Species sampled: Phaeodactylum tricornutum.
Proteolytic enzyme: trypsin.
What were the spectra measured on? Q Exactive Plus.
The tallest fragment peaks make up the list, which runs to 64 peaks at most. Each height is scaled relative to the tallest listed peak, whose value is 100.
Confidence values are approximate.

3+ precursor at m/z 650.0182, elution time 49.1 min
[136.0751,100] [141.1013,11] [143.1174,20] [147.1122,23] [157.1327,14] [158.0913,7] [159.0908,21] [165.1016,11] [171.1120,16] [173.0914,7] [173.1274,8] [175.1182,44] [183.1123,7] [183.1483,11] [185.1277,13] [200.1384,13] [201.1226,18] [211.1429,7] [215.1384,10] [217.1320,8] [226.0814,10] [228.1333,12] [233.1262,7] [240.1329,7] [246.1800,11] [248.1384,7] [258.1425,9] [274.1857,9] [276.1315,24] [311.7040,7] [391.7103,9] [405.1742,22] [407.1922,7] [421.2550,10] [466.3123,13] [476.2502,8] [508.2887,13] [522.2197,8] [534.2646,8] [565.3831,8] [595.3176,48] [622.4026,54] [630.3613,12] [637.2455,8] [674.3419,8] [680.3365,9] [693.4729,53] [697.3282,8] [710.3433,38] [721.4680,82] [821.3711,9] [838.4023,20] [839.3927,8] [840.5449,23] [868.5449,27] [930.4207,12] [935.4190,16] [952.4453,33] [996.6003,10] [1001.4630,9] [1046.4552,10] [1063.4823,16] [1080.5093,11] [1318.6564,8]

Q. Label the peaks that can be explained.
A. 175.1182 [y1+ +R], 274.1857 [y2+ +V], 421.2550 [y3+ +F], 508.2887 [y4+ +S], 595.3176 [y5+ +S], 710.3433 [y6+ +D], 838.4023 [y7+ +Q], 952.4453 [y8+ +N], 1080.5093 [y9+ +Q], 466.3123 [b4+], 565.3831 [b5+ +V], 622.4026 [b6+ +G], 311.7040 [b6++], 721.4680 [b7+ +V], 868.5449 [b8+ +F], 996.6003 [b9+ +Q], 158.0913 [y1-NH3+], 821.3711 [y7-NH3+], 935.4190 [y8-NH3+], 1063.4823 [y9-NH3+], 693.4729 [a7+], 840.5449 [a8+], 183.1483 [PL-CO internal], 211.1429 [PL internal], 248.1384 [FQ-CO internal], 276.1315 [FQ internal]

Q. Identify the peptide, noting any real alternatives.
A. RPLVVGVFQNQDSSFVR (almost certain, 99%)

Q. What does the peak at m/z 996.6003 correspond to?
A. You are looking at b9+ at m/z 996.6003, which corresponds to the first 9 residues (RPLVVGVFQ), charge 1+.

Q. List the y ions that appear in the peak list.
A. y1, y2, y3, y4, y5, y6, y7, y8 and y9.